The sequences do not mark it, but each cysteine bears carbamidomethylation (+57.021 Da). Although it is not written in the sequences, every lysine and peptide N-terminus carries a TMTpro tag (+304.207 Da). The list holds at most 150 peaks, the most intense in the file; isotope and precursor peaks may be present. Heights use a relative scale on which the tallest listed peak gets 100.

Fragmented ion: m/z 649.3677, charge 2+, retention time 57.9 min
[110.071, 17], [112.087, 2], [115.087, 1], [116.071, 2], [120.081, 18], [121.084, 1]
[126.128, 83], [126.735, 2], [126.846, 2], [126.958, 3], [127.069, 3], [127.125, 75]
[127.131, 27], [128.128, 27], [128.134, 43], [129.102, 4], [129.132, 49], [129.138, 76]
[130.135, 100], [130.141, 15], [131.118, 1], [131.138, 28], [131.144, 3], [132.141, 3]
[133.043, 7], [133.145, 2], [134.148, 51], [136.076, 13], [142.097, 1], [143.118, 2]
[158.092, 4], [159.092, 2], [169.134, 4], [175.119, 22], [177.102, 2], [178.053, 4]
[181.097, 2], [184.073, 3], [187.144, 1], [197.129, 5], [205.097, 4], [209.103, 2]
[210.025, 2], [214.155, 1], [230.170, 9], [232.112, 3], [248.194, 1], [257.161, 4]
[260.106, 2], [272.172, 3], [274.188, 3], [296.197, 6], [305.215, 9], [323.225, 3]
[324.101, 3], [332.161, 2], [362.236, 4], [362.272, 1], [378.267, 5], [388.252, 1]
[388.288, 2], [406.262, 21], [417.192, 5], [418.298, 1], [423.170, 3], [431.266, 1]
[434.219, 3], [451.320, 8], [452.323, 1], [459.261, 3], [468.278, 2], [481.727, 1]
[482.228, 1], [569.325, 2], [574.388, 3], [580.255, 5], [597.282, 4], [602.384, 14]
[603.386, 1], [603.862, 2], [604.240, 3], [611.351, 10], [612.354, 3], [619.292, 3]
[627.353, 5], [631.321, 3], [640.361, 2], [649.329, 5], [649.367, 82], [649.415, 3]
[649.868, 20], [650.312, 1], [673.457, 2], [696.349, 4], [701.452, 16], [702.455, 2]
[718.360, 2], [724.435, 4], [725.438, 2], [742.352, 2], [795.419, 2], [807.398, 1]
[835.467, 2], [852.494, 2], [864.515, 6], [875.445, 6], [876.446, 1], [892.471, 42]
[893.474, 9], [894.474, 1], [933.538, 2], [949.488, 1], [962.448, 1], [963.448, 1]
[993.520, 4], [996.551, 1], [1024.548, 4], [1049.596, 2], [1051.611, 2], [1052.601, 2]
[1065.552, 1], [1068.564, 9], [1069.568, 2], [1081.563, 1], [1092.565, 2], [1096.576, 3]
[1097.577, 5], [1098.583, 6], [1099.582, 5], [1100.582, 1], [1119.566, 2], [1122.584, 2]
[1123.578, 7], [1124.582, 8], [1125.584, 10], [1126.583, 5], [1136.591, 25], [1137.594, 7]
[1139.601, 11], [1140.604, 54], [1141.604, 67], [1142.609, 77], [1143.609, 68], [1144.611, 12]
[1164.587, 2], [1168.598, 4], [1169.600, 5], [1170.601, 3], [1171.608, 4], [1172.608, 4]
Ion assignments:
y1 175.119
y2 274.188
y3 434.219
y4 597.282
y5 696.349
y6 795.419
y7 892.471
b1 406.262
b3 602.384
b4 701.452
b5 864.515
b6 1024.548
y1-NH3 158.092
y2-NH3 257.161
y3-NH3 417.192
y4-NH3 580.255
y7-NH3 875.445
a1 378.267
a3 574.388
a4 673.457
a6 996.551
prec-H2O^2 640.361
prec^2 649.367
internal PVV 296.197
internal VYC 423.170
internal PVVY 459.261
internal PVVYC 619.292
internal PVVYCV 718.360
R-NH3 immonium 112.087
C(cam) immonium 133.043
Y immonium 136.076
whole tag 305.215
tag reporter 126.128
tag reporter 127.125
tag reporter 127.131
tag reporter 128.128
tag reporter 128.134
tag reporter 129.132
tag reporter 129.138
tag reporter 130.135
tag reporter 130.141
tag reporter 131.138
tag reporter 131.144
tag reporter 132.141
tag reporter 133.145
tag reporter 134.148
b3 M+1 603.386
prec^2 M+1 649.868
b4 M+1 702.455
y7-NH3 M+1 876.446
y7 M+1 893.474
y7 M+2 894.474
Leading candidate: TPVVYCVR
Confidence in the match: very high, 99%
Next best: none
Modified residues: only the fixed ones
Molecular formula: C52[13C]7H97N13[15N]2O15S
Error: +1.8 ppm
Intensity explained: 60%
Bonds covered: 7 of 7
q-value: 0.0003
Precursor neutral mass: 1296.721 Da
Order taken from the database: none

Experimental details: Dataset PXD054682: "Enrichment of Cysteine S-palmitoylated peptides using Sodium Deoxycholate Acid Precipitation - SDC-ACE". The study's record names Acyrthosiphon pisum and Mus musculus. Sample details: material: tissue membrane protein fraction (pooled TMT mix of six tissues); tmt channels: kidney, heart, brain, liver, brown adipose tissue, white adipose tissue (2 replicates each), tissue mixture; extract: SDC-ACE enriched de-palmitoylated peptides; method: TMTpro labelling, high pH RP fractionation, Orbitrap Exploris 480, HCD; fraction: high pH fraction 05. Proteolysis was carried out with trypsin. The peptide ions were fragmented by HCD.